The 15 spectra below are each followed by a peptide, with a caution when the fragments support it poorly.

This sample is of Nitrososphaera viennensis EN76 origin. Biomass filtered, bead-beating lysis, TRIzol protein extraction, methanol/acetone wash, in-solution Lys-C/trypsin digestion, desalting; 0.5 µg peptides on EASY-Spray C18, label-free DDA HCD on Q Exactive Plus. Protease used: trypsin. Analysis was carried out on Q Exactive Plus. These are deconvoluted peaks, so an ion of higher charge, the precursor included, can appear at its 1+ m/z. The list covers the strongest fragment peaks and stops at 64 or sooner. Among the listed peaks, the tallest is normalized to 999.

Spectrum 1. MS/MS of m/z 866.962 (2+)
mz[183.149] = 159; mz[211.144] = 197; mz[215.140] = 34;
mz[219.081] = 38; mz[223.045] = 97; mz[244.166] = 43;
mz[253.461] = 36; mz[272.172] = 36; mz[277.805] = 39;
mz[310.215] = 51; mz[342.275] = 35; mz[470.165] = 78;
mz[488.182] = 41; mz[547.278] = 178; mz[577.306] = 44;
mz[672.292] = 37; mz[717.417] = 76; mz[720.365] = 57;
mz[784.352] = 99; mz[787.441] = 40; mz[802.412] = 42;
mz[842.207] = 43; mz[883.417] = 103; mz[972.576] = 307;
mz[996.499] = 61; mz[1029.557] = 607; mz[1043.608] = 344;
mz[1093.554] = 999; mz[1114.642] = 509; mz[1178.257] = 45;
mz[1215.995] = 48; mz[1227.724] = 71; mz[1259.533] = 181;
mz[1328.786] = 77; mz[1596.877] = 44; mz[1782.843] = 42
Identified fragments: 717.417 (y6) | 972.576 (y9) | 1043.608 (y10) | 1114.642 (y11) | 1227.724 (y12) | 1328.786 (y13) | 488.182 (b5-H2O) | 672.292 (b7-H2O) | 219.081 (a2)
Best candidate: DMGTTIAAGVVLNITEK (0.90)
Modifications: none | Elemental formula: C74H129N19O26S | Explained intensity: 30% | Stretches of unproven order: D1-T4, G9-V11, L12-K17

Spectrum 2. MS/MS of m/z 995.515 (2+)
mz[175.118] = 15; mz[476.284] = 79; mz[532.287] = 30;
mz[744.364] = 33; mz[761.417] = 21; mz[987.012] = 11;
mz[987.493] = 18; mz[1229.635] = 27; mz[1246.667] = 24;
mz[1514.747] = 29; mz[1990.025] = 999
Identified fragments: 175.118 (y1) | 476.284 (y4) | 761.417 (y7) | 1246.667 (y11) | 532.287 (b4) | 744.364 (b6) | 1514.747 (b13) | 987.012 (p-NH3++) | 1990.025 (p)
Best candidate: VRFEPDKLEDVADSITR (0.90)
Modifications: none | Elemental formula: C86H140N24O30 | Explained intensity: 96% | Stretches of unproven order: V1-E4, P5-D6, K7-D10, V11-D13, S14-T16

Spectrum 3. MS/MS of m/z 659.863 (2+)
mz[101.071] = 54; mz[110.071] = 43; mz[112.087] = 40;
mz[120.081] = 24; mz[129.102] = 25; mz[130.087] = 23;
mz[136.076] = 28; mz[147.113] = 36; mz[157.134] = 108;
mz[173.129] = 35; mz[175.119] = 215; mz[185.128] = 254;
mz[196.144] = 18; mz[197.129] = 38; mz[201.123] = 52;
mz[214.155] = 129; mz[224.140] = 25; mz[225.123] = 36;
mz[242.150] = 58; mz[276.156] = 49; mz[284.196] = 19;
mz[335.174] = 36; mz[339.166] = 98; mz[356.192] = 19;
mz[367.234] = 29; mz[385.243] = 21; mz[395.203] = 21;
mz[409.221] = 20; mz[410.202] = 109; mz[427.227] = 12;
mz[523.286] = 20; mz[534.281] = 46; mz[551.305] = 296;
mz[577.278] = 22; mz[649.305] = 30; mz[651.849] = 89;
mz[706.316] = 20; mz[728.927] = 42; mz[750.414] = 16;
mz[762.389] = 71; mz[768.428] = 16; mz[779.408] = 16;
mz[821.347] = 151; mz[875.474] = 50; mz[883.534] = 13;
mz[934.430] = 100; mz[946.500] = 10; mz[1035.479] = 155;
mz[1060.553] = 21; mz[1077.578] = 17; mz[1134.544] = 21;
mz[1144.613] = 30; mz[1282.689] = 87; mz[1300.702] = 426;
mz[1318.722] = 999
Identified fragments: 175.119 (y1) | 551.305 (y4) | 779.408 (y6) | 1077.578 (y9) | 242.150 (b2) | 356.192 (b3) | 427.227 (b4) | 768.428 (b7) | 1144.613 (b10) | 534.281 (y4-NH3) | 649.305 (y5-NH3) | 762.389 (y6-NH3) | 875.474 (y7-NH3) | 946.500 (y8-NH3) | 1060.553 (y9-NH3) | 224.140 (b2-H2O) | 225.123 (b2-NH3) | 339.166 (b3-NH3) | 409.221 (b4-H2O) | 410.202 (b4-NH3) | 523.286 (b5-NH3) | 750.414 (b7-H2O) | 101.071 (a1) | 214.155 (a2) | 1318.722 (p) | 112.087 (imm R-NH3) | 136.076 (imm Y)
Best candidate: QLNALLDGYRR (0.99)
Modifications: none | Elemental formula: C57H95N19O17 | Explained intensity: 56% | Stretches of unproven order: Q1-L2, L6-D7, G8-R10

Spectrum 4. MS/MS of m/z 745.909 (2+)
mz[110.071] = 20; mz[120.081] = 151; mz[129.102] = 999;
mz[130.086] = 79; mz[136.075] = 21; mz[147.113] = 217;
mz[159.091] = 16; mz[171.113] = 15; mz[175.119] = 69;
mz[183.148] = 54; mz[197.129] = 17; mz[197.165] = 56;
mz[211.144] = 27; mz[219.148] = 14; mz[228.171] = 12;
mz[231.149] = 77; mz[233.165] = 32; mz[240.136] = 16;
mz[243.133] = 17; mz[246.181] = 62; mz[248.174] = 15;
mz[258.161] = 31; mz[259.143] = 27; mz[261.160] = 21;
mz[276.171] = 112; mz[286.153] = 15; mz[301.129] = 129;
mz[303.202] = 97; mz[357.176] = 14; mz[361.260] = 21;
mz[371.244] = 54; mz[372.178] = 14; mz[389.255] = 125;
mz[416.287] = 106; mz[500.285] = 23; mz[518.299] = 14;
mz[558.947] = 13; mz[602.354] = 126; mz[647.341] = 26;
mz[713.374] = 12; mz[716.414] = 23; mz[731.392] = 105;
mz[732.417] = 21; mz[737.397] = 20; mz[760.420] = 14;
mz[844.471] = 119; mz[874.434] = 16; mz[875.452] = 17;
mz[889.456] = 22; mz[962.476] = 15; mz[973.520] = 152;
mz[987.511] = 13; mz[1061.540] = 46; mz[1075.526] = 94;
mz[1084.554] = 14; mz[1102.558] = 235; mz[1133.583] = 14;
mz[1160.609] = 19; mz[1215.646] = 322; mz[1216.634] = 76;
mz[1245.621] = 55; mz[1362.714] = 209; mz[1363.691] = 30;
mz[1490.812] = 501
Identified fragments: 147.113 (y1) | 246.181 (y2) | 303.202 (y3) | 416.287 (y4) | 602.354 (y6) | 731.392 (y7) | 844.471 (y8) | 973.520 (y9) | 1102.558 (y10) | 1215.646 (y11) | 1362.714 (y12) | 276.171 (b2) | 389.255 (b3) | 518.299 (b4) | 647.341 (b5) | 760.420 (b6) | 889.456 (b7) | 1075.526 (b9) | 1245.621 (b11) | 129.102 (y1-H2O) | 130.086 (y1-NH3) | 228.171 (y2-H2O) | 713.374 (y7-H2O) | 1084.554 (y10-H2O) | 258.161 (b2-H2O) | 259.143 (b2-NH3) | 371.244 (b3-H2O) | 500.285 (b4-H2O) | 248.174 (a2) | 361.260 (a3) | 737.397 (p-NH3++) | 1490.812 (p) | 171.113 (internal-LG) | 233.165 (internal-FI-CO) | 243.133 (internal-IE) | 261.160 (internal-FI) | 357.176 (internal-GELG) | 372.178 (internal-IEE) | 120.081 (imm F)
Best candidate: KFIEEIEGELGVK (0.99)
Modifications: none | Elemental formula: C68H111N15O22 | Explained intensity: 84% | Stretches of unproven order: G8-E9

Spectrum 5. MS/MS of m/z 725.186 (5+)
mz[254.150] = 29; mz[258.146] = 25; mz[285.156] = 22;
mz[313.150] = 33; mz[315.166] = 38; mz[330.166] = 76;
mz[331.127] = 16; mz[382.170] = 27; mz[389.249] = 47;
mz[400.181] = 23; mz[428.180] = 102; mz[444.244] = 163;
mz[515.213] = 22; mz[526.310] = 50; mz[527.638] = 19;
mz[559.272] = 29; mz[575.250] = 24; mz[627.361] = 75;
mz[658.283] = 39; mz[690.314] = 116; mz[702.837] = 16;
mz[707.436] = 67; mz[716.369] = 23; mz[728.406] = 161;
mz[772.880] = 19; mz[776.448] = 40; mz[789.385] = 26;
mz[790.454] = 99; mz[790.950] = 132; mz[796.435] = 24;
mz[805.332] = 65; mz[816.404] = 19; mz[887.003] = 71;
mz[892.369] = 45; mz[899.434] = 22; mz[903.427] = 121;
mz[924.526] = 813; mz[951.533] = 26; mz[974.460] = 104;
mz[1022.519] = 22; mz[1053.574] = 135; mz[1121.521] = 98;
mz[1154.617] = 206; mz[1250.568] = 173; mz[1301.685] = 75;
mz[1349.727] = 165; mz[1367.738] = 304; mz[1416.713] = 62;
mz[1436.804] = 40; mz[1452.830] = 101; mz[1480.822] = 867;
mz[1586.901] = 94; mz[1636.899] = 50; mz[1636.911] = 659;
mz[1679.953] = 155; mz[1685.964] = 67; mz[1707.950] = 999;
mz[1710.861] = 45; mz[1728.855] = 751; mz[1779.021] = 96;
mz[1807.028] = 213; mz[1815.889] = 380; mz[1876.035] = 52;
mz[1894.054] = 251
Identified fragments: 389.249 (y3) | 526.310 (y4) | 627.361 (y5) | 728.406 (y6) | 924.526 (y8) | 1053.574 (y9) | 1154.617 (y10) | 1301.685 (y11) | 1416.713 (y12) | 816.404 (y15++) | 1728.855 (y16) | 1815.889 (y17) | 796.435 (b8) | 1367.738 (b14) | 1480.822 (b15) | 790.454 (b16++) | 1636.911 (b17) | 1707.950 (b18) | 1807.028 (b19) | 1894.054 (b20) | 899.434 (y17-H2O++) | 1349.727 (b14-H2O) | 1876.035 (b20-H2O) | 1452.830 (a15) | 1679.953 (a18) | 1779.021 (a19) | 258.146 (internal-LGS) | 313.150 (internal-PSGA) | 315.166 (internal-AGSV) | 331.127 (internal-SGAD) | 428.180 (internal-PSGAD) | 575.250 (internal-PSGADF) | 790.950 (b16++ M+1)
Best candidate: VRALGSPDRAGSVTLVGAVSPSGADFTEPVTTHTIR (0.99)
Modifications: none | Elemental formula: C156H257N47O52 | Explained intensity: 80% | Stretches of unproven order: V1-D8, R9-T14, S22-A24, P29-V30, T34-R36

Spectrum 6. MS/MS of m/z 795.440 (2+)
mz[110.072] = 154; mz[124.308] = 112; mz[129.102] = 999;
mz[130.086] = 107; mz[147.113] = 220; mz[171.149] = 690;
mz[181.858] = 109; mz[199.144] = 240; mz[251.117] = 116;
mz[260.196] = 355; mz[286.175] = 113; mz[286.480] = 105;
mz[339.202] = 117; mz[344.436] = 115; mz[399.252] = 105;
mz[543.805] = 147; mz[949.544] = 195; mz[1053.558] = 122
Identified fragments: 147.113 (y1) | 260.196 (y2) | 949.544 (y8) | 543.805 (y9++) | 199.144 (b2) | 286.175 (b3) | 129.102 (y1-H2O) | 130.086 (y1-NH3) | 339.202 (b4-H2O) | 171.149 (a2) | 110.072 (imm H)
Best candidate: VVSAFHTISEMKLK (0.90)
Modifications: none | Elemental formula: C72H120N18O20S | Explained intensity: 81% | Stretches of unproven order: A4-F5, T7-K12

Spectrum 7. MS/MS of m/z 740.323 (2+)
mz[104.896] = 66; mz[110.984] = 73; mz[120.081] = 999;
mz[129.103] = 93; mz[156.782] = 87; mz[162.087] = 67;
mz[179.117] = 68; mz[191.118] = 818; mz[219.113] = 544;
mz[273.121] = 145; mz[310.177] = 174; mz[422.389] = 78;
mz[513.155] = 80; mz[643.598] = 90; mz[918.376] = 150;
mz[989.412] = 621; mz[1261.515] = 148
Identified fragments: 310.177 (y2) | 918.376 (y7) | 989.412 (y8) | 1261.515 (y11) | 219.113 (b2) | 129.103 (y1-H2O) | 191.118 (a2) | 120.081 (imm F)
Best candidate: FASGQASQDYDYK (0.90)
Modifications: none | Elemental formula: C65H90N16O24 | Explained intensity: 82% | Stretches of unproven order: F1-A2, S3-Q5, S7-D11, Y12-K13

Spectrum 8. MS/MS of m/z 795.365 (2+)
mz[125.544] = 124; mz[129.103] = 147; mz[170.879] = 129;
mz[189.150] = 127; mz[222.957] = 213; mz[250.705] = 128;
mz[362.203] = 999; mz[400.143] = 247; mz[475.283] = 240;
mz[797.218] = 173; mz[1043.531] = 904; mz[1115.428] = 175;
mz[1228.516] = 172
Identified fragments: 362.203 (y3) | 475.283 (y4) | 1043.531 (y9) | 1115.428 (b10) | 1228.516 (b11) | 129.103 (y1-H2O) | 400.143 (b4-H2O)
Best candidate: SDNTESMNHVITNK (0.60); else something unlisted (0.40)

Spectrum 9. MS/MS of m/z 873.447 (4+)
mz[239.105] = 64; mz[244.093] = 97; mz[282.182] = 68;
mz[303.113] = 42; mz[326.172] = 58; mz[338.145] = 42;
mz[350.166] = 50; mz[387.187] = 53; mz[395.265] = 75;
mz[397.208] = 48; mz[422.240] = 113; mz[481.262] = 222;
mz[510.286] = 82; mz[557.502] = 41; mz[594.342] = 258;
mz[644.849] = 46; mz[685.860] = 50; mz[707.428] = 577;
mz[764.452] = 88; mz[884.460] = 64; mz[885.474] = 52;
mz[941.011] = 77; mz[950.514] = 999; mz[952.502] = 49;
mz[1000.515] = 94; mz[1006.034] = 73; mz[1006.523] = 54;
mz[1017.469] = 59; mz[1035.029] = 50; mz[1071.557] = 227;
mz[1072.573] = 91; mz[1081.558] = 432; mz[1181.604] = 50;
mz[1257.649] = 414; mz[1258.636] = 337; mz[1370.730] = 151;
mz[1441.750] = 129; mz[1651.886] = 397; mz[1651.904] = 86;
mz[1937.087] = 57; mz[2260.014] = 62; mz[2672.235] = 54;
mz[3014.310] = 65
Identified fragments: 422.240 (y4) | 1000.515 (y10) | 1071.557 (y11) | 1257.649 (y12) | 1370.730 (y13) | 685.860 (y13++) | 1441.750 (y14) | 1651.904 (y16) | 1006.034 (y19++) | 481.262 (b4) | 594.342 (b5) | 707.428 (b6) | 764.452 (b7) | 950.514 (b9) | 1081.558 (b10) | 350.166 (b3-H2O) | 244.093 (internal-EN) | 282.182 (internal-PIA) | 303.113 (internal-NGM) | 326.172 (internal-IDP) | 395.265 (internal-PIAI) | 397.208 (internal-DPIA)
Best candidate: HVMILLGEGMVENGMIDPIAIWADHAALAGFAK (0.90)
Modifications: none | Elemental formula: C158H248N40O43S3 | Explained intensity: 70% | Stretches of unproven order: H1-I4, E8-G9, V11-G14, M15-D17, P18-I19, D24-A29, G30-K33

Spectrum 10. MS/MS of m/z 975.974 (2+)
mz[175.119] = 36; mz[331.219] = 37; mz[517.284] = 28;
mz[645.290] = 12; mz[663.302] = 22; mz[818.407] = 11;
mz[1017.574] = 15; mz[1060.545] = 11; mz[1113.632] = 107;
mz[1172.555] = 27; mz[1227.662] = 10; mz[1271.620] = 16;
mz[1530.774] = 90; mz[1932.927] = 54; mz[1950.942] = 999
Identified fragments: 175.119 (y1) | 331.219 (y2) | 517.284 (y4) | 818.407 (y7) | 1060.545 (y9) | 1530.774 (y13) | 663.302 (b6) | 1172.555 (y10-NH3) | 1271.620 (y11-NH3) | 645.290 (b6-H2O) | 1950.942 (p)
Best candidate: ASFDELVEIETAEGERR (0.90)
Modifications: none | Elemental formula: C82H131N23O32 | Explained intensity: 87% | Stretches of unproven order: A1-D4, E5-L6, V7-E8, I9-E10, T11-E13, G14-E15

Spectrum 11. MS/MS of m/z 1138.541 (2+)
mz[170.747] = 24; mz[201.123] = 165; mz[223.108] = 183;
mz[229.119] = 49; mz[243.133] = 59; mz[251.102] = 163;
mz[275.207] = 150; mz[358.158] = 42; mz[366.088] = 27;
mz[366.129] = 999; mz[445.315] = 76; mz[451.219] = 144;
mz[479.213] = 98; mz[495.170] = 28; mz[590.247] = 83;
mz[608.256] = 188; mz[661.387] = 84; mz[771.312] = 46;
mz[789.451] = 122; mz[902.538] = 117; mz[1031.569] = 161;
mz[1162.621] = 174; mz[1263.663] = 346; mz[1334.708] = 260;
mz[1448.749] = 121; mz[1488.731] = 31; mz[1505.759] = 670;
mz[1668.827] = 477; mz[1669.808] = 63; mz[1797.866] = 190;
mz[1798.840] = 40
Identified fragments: 275.207 (y2) | 445.315 (y4) | 661.387 (y6) | 789.451 (y7) | 902.538 (y8) | 1031.569 (y9) | 1162.621 (y10) | 1263.663 (y11) | 1334.708 (y12) | 1448.749 (y13) | 1505.759 (y14) | 1668.827 (y15) | 1797.866 (y16) | 251.102 (b2) | 366.129 (b3) | 479.213 (b4) | 608.256 (b5) | 771.312 (b6) | 1488.731 (y14-NH3) | 590.247 (b5-H2O) | 223.108 (a2) | 451.219 (a4) | 201.123 (internal-DI-CO) | 229.119 (internal-DI) | 243.133 (internal-IE) | 358.158 (internal-DIE)
Best candidate: SYDIEYGNATMELQTDAVKK (0.99)
Modifications: none | Elemental formula: C98H154N24O36S | Explained intensity: 97% | Stretches of unproven order: S1-Y2, T15-D16, A17-V18

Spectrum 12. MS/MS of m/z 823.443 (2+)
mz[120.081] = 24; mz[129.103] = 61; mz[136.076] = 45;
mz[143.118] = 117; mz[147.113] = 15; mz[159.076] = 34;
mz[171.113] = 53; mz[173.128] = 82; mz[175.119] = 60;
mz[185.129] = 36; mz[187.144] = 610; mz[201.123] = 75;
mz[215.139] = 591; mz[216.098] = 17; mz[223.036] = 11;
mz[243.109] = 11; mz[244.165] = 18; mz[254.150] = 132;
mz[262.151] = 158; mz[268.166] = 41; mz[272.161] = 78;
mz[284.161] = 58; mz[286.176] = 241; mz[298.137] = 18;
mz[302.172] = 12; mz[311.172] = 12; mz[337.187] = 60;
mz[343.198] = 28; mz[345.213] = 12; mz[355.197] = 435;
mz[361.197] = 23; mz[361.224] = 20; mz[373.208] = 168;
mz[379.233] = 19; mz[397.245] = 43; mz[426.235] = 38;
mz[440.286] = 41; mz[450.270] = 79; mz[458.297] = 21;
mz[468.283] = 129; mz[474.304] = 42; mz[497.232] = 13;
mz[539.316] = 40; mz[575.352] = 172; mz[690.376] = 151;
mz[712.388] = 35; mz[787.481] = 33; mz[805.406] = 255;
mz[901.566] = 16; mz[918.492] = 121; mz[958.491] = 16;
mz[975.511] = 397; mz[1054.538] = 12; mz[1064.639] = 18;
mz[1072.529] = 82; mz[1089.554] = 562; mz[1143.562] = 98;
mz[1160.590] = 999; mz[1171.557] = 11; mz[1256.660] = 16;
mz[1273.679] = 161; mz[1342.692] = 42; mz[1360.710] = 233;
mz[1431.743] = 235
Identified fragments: 175.119 (y1) | 262.151 (y2) | 361.224 (y3) | 474.304 (y4) | 575.352 (y5) | 690.376 (y6) | 805.406 (y7) | 918.492 (y8) | 975.511 (y9) | 1089.554 (y10) | 1160.590 (y11) | 1273.679 (y12) | 1360.710 (y13) | 1431.743 (y14) | 215.139 (b2) | 286.176 (b3) | 373.208 (b4) | 958.491 (y9-NH3) | 1072.529 (y10-NH3) | 1143.562 (y11-NH3) | 1256.660 (y12-NH3) | 1342.692 (y13-H2O) | 268.166 (b3-H2O) | 355.197 (b4-H2O) | 468.283 (b5-H2O) | 539.316 (b6-H2O) | 187.144 (a2) | 345.213 (a4) | 143.118 (internal-GL-CO) | 159.076 (internal-AS) | 171.113 (internal-GL) | 173.128 (internal-SI-CO) | 185.129 (internal-LA) | 201.123 (internal-SI) | 243.109 (internal-ANG) | 254.150 (internal-LAS-H2O) | 272.161 (internal-LAS) | 343.198 (internal-ASIA)
Best candidate: TLASIANGLDDTLVSR (0.99)
Modifications: none | Elemental formula: C69H120N20O26 | Explained intensity: 90% | Stretches of unproven order: T1-L2

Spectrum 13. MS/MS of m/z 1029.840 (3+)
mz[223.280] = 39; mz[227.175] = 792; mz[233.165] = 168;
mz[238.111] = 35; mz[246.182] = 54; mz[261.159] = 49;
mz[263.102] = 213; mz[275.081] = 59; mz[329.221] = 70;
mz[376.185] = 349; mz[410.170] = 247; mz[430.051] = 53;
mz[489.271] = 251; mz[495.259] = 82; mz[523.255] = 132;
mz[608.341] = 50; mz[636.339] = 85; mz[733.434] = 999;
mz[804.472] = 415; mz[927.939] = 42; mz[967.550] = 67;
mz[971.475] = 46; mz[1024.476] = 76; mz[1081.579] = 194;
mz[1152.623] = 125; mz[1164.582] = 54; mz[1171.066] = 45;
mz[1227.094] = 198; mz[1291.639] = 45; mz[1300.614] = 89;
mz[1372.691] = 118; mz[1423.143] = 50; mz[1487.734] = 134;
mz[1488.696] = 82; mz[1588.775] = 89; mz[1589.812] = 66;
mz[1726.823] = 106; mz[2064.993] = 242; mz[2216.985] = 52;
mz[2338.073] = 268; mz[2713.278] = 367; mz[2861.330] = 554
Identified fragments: 733.434 (y6) | 804.472 (y7) | 1081.579 (y9) | 1152.623 (y10) | 1372.691 (y12) | 1487.734 (y13) | 1588.775 (y14) | 927.939 (y16++) | 2064.993 (y18) | 2861.330 (y24) | 227.175 (b2) | 489.271 (b4) | 636.339 (b5) | 2338.073 (b20-NH3) | 608.341 (a5) | 233.165 (internal-LF-CO) | 261.159 (internal-LF) | 263.102 (internal-FD) | 275.081 (internal-C[Carbamidomethyl]N) | 376.185 (internal-LFD) | 410.170 (internal-FDF) | 523.255 (internal-LFDF)
Best candidate: ILFDFIC[Carbamidomethyl]NPIEHTDGYANYAPYGLRK (0.99)
Modifications: carbamidomethylation on C7 | Elemental formula: C143H207N35O40S | Explained intensity: 77% | Stretches of unproven order: F3-D4, I6-N8, P9-I10, E11-H12, G15-Y16, N18-Y19, P21-K26

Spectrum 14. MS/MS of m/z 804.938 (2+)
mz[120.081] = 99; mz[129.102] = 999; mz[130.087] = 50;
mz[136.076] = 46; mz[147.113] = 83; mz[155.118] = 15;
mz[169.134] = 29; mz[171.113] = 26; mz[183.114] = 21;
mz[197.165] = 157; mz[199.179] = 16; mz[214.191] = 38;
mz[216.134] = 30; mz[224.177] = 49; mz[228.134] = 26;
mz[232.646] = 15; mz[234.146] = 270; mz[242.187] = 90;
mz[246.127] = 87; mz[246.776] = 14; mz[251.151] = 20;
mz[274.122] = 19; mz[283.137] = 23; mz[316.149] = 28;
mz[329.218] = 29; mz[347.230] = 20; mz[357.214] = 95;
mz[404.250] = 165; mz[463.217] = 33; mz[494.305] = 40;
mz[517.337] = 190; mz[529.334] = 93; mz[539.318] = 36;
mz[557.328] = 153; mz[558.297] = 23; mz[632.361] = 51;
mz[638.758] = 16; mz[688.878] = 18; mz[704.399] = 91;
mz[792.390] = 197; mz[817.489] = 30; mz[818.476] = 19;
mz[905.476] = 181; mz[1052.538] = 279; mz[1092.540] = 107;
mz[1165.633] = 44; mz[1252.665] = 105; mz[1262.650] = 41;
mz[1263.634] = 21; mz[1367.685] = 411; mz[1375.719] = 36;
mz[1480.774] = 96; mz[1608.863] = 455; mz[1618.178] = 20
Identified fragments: 147.113 (y1) | 234.146 (y2) | 347.230 (y3) | 404.250 (y4) | 517.337 (y5) | 632.361 (y6) | 792.390 (y7) | 905.476 (y8) | 1052.538 (y9) | 1165.633 (y10) | 1252.665 (y11) | 1367.685 (y12) | 1480.774 (y13) | 242.187 (b2) | 357.214 (b3) | 557.328 (b5) | 704.399 (b6) | 817.489 (b7) | 1092.540 (b9) | 1262.650 (b11) | 1375.719 (b12) | 129.102 (y1-H2O) | 130.087 (y1-NH3) | 216.134 (y2-H2O) | 224.177 (b2-H2O) | 539.318 (b5-H2O) | 214.191 (a2) | 329.218 (a3) | 529.334 (a5) | 1608.863 (p) | 171.113 (internal-LG) | 246.127 (internal-IC[Carbamidomethyl]-CO) | 274.122 (internal-IC[Carbamidomethyl]) | 316.149 (internal-IDS) | 463.217 (internal-DSLF) | 120.081 (imm F)
Best candidate: KIDSLFIC[Carbamidomethyl]DLGLSK (0.99)
Modifications: carbamidomethylation on C8 | Elemental formula: C72H121N17O22S | Explained intensity: 90% | Stretches of unproven order: none

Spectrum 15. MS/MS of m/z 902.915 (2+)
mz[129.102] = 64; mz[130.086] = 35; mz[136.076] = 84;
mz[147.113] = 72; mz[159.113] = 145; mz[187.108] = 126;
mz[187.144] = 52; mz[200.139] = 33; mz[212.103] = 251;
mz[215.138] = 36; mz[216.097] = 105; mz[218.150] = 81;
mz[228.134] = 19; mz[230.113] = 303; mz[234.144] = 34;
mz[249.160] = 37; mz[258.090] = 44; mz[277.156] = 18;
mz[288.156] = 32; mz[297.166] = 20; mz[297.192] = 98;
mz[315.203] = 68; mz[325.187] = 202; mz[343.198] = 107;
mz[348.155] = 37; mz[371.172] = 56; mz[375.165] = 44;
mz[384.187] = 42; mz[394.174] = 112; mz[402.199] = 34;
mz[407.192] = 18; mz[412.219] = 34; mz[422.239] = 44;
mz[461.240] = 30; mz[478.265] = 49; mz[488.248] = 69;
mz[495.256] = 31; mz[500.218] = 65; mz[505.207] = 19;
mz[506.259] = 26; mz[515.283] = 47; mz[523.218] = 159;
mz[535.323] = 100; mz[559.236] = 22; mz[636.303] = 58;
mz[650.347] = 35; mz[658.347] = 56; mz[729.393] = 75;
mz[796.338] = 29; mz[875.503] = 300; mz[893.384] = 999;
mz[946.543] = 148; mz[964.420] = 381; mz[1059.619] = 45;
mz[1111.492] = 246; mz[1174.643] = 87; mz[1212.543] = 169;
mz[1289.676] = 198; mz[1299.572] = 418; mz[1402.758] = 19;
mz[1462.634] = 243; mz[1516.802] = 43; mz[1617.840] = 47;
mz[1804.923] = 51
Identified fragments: 147.113 (y1) | 234.144 (y2) | 394.174 (y3) | 523.218 (y4) | 636.303 (y5) | 796.338 (y6) | 893.384 (y7) | 964.420 (y8) | 1111.492 (y9) | 1212.543 (y10) | 1299.572 (y11) | 1462.634 (y12) | 230.113 (b3) | 343.198 (b4) | 506.259 (b5) | 129.102 (y1-H2O) | 130.086 (y1-NH3) | 505.207 (y4-H2O) | 212.103 (b3-H2O) | 325.187 (b4-H2O) | 488.248 (b5-H2O) | 315.203 (a4) | 478.265 (a5) | 187.144 (internal-TL-CO) | 215.138 (internal-TL) | 249.160 (internal-LY-CO) | 258.090 (internal-PC[Carbamidomethyl]) | 277.156 (internal-LY) | 371.172 (internal-PC[Carbamidomethyl]I) | 407.192 (internal-STFA) | 500.218 (internal-PC[Carbamidomethyl]IE) | 136.076 (imm Y)
Best candidate: GATLYSTFAPC[Carbamidomethyl]IEC[Carbamidomethyl]SK (0.99)
Modifications: carbamidomethylation on C11 and carbamidomethylation on C14 | Elemental formula: C78H121N19O26S2 | Explained intensity: 67% | Stretches of unproven order: G1-T3